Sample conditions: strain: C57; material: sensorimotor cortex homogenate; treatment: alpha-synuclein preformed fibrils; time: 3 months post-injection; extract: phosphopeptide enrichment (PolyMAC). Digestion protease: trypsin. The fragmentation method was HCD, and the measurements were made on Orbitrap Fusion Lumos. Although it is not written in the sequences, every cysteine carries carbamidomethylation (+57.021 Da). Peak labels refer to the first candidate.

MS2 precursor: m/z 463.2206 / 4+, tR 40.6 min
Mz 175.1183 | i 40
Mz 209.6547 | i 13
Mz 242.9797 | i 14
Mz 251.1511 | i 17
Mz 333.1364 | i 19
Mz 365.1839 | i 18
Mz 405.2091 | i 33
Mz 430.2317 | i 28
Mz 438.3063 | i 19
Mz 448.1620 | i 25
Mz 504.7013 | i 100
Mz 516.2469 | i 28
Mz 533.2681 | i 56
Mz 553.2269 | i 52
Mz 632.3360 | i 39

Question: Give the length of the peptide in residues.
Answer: Its length is 15 residues.

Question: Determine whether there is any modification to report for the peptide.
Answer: Yes. Reportable: phosphorylation on S5.

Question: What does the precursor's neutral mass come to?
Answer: From (m/z − 1.00728) × 4 we get 1848.853 Da.

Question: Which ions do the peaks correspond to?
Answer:
| m/z | ion |
|---|---|
| 175.1183 | y1+ +R |
| 405.2091 | y3+ +TE |
| 533.2681 | y4+ +Q |
| 632.3360 | y5+ +V |
| 251.1511 | b2+ +LH |
| 504.7013 | b8++ |
| 553.2269 | b9++ +P |

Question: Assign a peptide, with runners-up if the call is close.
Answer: {"LHGRS[Phospho]FDDPIVQTER": 0.99}

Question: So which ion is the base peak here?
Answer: m/z 504.7013 is labelled b8++, which refers to the first 8 residues (LHGRSFDD), charge 2+.

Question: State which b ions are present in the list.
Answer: b2, b8 and b9.

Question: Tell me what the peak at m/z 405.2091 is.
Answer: m/z 405.2091 is due to y3+, that is, the last 3 residues (TER), charge 1+.

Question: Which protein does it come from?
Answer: Heat shock 70 kDa protein 4L (Hspa4l, P48722), residues 70 to 84.